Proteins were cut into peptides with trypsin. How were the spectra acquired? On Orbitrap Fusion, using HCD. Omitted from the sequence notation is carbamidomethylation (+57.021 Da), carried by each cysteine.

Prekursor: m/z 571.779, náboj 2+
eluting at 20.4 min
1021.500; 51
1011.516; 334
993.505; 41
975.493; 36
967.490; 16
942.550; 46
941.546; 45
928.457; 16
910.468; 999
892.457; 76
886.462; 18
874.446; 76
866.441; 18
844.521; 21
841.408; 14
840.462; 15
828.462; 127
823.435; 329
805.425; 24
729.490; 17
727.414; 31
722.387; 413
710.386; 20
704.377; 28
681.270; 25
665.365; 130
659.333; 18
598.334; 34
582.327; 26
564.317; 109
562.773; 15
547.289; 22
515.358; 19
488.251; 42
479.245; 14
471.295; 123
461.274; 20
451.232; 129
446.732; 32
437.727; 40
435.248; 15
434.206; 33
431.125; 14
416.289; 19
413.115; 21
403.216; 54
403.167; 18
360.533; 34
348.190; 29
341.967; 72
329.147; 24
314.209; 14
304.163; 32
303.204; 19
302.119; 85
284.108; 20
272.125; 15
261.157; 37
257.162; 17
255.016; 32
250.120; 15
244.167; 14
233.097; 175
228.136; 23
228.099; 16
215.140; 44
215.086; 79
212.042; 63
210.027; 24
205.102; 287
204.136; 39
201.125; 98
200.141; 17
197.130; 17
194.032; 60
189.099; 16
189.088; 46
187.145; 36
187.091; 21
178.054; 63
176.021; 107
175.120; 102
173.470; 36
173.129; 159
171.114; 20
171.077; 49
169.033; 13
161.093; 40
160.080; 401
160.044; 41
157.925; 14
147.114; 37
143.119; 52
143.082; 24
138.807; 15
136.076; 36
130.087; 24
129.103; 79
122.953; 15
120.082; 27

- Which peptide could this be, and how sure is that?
  MTSTGTIFER
Probability correct: 0.99

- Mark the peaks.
  120.082 Imm-F | 161.093 internal TS-28 | 171.077 internal TS-18 | 175.120 y1 | 187.145 internal TI-28 | 189.088 internal TS | 197.130 internal TI-18 | 205.102 a2 | 215.086 b2-18 | 215.140 internal TI | 233.097 b2 | 302.119 b3-18 | 304.163 y2 | 403.167 b4-18 | 403.216 y7-18^2+ | 434.206 y3-17 | 446.732 y8-18^2+ | 451.232 y3 | 547.289 y4-17 | 562.773 prec-18^2+ | 564.317 y4 | 665.365 y5 | 704.377 y6-18 | 722.387 y6 | 805.425 y7-18 | 823.435 y7 | 892.457 y8-18 | 910.468 y8 | 993.505 y9-18 | 1011.516 y9